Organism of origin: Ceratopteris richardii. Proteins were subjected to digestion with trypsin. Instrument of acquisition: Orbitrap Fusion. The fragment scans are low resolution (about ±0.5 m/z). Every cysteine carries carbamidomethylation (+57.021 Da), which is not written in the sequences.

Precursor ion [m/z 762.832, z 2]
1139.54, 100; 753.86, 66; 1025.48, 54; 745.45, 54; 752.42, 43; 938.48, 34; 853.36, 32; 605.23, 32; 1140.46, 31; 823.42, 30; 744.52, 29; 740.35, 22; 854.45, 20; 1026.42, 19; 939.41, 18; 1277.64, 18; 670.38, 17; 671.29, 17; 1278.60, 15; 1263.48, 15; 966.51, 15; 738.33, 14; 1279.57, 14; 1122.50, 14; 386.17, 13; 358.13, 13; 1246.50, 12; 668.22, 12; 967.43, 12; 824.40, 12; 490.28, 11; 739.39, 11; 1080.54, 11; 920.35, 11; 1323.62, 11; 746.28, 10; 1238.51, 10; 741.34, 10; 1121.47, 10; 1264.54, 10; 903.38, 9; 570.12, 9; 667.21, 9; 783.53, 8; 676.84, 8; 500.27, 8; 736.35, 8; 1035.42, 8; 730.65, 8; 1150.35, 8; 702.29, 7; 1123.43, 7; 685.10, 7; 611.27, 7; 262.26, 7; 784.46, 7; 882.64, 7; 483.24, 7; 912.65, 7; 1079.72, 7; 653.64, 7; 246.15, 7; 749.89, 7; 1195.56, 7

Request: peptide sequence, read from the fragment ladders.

A precursor at m/z 762.832 with charge 2+ means a neutral mass of 1523.649 Da.

y-ion ladder, read starting at the C-terminus, from H2O plus a proton (19.018):
y2 262.26: +243.24 = maybe D + K/Q, or E + N, or G + W, or R + S; order not shown
y4 490.28: +228.02 = maybe D + L/I, or E + V, or M + P, or N + N; order not shown
y5 605.23: +114.95 = D
y6 752.42: +147.19 = F
y7 823.42: +71.00 = A
y8 938.48: +115.06 = D
y9 1025.48: +87.00 = S
y10 1139.54: +114.06 = N
y11 1238.51: +98.97 = V
The last y ion falls 286.15 short of MH+, which corresponds to an unresolved gap

The b ladder begins at 1.007 (a proton) and is read from the N-terminus:
b? 386.17: +385.16 = an unresolved gap
b? 500.27: +114.10 = N
b? 702.29: +202.02 = maybe A + M, or D + S, or T + T; order not shown
b? 920.35: +218.06 = maybe A + F, or A + M(+15.99), or M + S; order not shown
b? 1035.42: +115.07 = D
b? 1150.35: +114.93 = D
b? 1263.48: +113.13 = L/I
Interval from the last b ion to the full peptide (MH+ less H2O): 243.17 = maybe D + K/Q, or E + N, or G + W, or R + S; order not shown

So far the sequence reads (286.15 Da)VNSDAFDDL(243.24 Da), with masses in place of the unread parts. Leu and Ile weigh the same, so both are written L.

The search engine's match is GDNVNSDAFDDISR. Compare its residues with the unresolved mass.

- GDN: calculated 286.091, observed 286.15
- SR: calculated 243.133, observed 243.24
Whole peptide: calculated 1523.649 Da, measured 1523.649.

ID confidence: 99%
Peaks accounted for: 262.26 -> y2+, 358.13 -> a4+, 386.17 -> b4+, 483.24 -> b5-NH3+, 490.28 -> y4+, 500.27 -> b5+, 570.12 -> b6-NH3+ or y10++, 605.23 -> y5+, 676.84 -> y12++, 702.29 -> b7+, 752.42 -> y6+, 753.86 -> prec-H2O++, 823.42 -> y7+, 824.40 -> y7+ isotope, 903.38 -> b9-NH3+, 920.35 -> b9+, 938.48 -> y8+, 939.41 -> y8+ isotope, 1025.48 -> y9+, 1026.42 -> y9+ isotope, 1035.42 -> b10+, 1121.47 -> y10-H2O+, 1122.50 -> y10-NH3+ or a11+, 1139.54 -> y10+, 1140.46 -> y10+ isotope, 1150.35 -> b11+, 1238.51 -> y11+, 1246.50 -> b12-NH3+, 1263.48 -> b12+, 1264.54 -> b12+ isotope